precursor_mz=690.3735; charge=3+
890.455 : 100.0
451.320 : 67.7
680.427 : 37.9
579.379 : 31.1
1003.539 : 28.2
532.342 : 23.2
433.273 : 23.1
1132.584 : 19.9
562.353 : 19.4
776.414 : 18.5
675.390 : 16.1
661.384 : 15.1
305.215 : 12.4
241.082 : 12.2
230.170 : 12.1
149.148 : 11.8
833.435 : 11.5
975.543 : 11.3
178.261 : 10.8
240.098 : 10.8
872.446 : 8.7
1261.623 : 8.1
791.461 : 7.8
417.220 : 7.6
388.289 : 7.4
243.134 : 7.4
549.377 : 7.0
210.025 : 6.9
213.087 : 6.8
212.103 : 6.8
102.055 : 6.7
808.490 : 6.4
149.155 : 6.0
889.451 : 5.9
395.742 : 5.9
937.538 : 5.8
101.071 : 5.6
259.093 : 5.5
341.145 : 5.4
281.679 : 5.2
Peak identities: b_6 = 890.455, y_1 = 451.320, y_3 = 680.427, y_2 = 579.379, b_7 = 1003.539, b_2 = 532.342, b_1 = 433.273, b_8 = 1132.584, y_2-NH3 = 562.353, b_4 = 776.414, b_3 = 661.384, tag ion = 305.215, internal EE-H2O = 241.082, b_5 = 833.435, a_7 = 975.543, b_6-H2O = 872.446, b_9 = 1261.623, y_4-NH3 = 791.461, internal LE = 243.134, imm E = 102.055, y_4 = 808.490, y_4-H2O^2 = 395.742, imm Q = 101.071, internal EE = 259.093, y_2-NH3^2 = 281.679
Candidates:
#1 [+304.2071]-QVEDGGLEEQTQK[+304.2071] (0.99)
Mods: a TMTpro tag on the N-terminus and a TMTpro tag on K13
Chemical formula: C75[13C]14H147N19[15N]4O32
Theoretical neutral mass: 2068.0934 Da
Mass error: +2.6 ppm
Explained intensity: 80%
From protein: MICAL-like protein 1 (Micall1, Q8BGT6)
Residues: 397-409
Protein's organism: Mus musculus

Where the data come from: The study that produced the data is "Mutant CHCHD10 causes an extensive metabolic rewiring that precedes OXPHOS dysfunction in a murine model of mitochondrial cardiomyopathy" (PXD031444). Source species: Mus musculus. Recorded for this sample: material: heart. The proteins underwent trypsin digestion. Spectra were recorded on Orbitrap Fusion Lumos using HCD fragmentation.